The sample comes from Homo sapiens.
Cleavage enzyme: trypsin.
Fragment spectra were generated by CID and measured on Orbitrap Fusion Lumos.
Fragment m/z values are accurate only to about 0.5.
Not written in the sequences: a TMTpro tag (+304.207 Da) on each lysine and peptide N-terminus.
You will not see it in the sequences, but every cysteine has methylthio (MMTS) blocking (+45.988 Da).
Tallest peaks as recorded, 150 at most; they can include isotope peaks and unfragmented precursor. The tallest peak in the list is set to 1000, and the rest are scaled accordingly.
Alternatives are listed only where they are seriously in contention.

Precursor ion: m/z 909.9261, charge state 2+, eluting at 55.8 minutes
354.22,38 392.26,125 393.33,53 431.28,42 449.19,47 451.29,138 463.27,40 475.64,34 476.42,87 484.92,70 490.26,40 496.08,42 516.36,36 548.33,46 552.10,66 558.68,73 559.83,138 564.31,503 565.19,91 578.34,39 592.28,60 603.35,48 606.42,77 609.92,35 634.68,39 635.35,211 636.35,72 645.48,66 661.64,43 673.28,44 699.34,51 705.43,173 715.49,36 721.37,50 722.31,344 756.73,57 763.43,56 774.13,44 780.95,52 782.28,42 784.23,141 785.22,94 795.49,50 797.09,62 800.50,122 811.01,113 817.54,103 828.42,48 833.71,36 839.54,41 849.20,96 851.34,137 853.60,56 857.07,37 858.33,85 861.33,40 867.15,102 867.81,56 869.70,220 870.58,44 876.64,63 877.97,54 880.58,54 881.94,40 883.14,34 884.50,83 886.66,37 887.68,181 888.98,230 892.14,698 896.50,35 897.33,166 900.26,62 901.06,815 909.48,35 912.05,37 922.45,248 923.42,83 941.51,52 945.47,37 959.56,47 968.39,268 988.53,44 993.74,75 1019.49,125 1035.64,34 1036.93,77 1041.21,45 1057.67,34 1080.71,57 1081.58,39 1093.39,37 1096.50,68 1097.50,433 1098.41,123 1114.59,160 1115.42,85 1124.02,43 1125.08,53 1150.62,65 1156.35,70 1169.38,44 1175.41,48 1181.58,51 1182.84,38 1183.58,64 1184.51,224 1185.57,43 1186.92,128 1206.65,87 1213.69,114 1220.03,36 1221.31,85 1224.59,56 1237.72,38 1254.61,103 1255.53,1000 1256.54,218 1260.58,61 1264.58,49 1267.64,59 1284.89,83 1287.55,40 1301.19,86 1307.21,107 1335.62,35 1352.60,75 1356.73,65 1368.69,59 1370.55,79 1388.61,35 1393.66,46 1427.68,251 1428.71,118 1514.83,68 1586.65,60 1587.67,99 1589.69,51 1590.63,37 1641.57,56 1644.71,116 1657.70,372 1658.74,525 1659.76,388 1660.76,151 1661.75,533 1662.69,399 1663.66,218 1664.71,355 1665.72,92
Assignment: SGDACIAEYQQAGR
ID confidence: 0.99
Close rivals: -
Formula: C68[13C]7H120N20[15N]2O26S2
Precursor mass error: +0.8 ppm
Matched intensity: 36%
Backbone bonds with an ion: 12 of 13
Protein match: Bifunctional ligase/repressor BirA (birA, P06709)
Protein positions: 103-116
Fragment matches:
  392.26 b1
  449.19 b2
  564.31 b3
  565.19 b3 isotope
  635.35 b4
  636.35 b4 isotope
  705.43 y6-NH3 or y13-H2O++
  722.31 y6
  784.23 b5
  851.34 y7
  897.33 b6
  901.06 p-H2O++
  922.45 y8
  923.42 y8 isotope
  968.39 b7
  1097.50 b8
  1098.41 b8 isotope
  1184.51 y10
  1185.57 y10 isotope
  1255.53 y11
  1256.54 y11 isotope
  1260.58 b9
  1352.60 y12-H2O
  1388.61 b10
  1427.68 y13
  1428.71 y13 isotope
  1587.67 b12
  1644.71 b13